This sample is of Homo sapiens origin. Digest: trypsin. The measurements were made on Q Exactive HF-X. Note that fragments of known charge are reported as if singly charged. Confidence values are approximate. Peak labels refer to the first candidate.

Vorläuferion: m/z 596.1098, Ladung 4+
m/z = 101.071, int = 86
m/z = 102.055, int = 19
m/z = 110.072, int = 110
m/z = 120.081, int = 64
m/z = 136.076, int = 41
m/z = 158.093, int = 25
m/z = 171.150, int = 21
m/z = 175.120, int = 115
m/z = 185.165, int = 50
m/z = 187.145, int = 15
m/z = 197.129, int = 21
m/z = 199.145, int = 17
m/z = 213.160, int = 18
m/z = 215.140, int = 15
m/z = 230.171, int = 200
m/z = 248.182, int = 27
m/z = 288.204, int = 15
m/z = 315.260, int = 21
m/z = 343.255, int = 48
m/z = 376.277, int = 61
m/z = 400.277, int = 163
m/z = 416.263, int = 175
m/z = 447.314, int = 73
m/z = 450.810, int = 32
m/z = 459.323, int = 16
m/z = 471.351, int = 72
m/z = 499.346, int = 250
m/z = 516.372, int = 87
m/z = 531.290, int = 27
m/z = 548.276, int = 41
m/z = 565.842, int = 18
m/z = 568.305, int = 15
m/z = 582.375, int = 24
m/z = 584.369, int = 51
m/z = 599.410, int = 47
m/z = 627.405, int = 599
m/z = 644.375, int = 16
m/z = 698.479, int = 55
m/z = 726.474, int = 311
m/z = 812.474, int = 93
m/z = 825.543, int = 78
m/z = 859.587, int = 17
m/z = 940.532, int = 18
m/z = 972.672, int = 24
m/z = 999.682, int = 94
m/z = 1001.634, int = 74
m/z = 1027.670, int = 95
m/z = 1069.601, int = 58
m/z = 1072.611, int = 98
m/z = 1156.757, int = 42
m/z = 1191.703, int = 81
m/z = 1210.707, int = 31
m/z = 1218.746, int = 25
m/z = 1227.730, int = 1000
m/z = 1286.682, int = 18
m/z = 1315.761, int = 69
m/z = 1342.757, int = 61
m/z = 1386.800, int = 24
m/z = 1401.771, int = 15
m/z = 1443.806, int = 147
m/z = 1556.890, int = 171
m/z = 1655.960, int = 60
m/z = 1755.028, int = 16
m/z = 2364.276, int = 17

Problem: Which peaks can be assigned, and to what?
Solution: 1227.73 = y8; 627.41 = b4; 726.47 = b5; 499.35 = b3; 230.17 = intact tag; 416.26 = y3; 1556.89 = y11; 400.28 = b2; 1443.81 = y10; 175.12 = y1; 812.47 = internal-PEK[TMT6plex]LD; 101.07 = imm(Q); 825.54 = b6; 1001.63 = y6; 471.35 = a3; 1342.76 = y9; 1655.96 = y12; 698.48 = a5; 185.17 = internal-VI-CO; 343.26 = b1; 599.41 = a4; 1210.71 = y8-NH3; 531.29 = y4; 158.09 = y1-NH3; 171.15 = internal-VV-CO; 197.13 = internal-IT-H2O; 315.26 = a1; 102.06 = imm(E); 213.16 = internal-VI; 565.84 = y7++; 940.53 = internal-PEK[TMT6plex]LDQ; 199.15 = internal-VV; 644.38 = y5; 1755.03 = y13; 187.15 = internal-IT-CO; 215.14 = internal-IT; 288.20 = y2

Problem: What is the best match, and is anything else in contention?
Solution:
1. [TMT6plex]-LGVQVVITDPEK[TMT6plex]LDQIR [99%]

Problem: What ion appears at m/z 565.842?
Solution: m/z 565.842 is labelled y7++, which refers to the last 7 residues (EKLDQIR), charge 2+.

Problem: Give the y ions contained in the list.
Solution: y1, y2, y3, y4, y5, y6, y7, y8, y9, y10, y11, y12 and y13.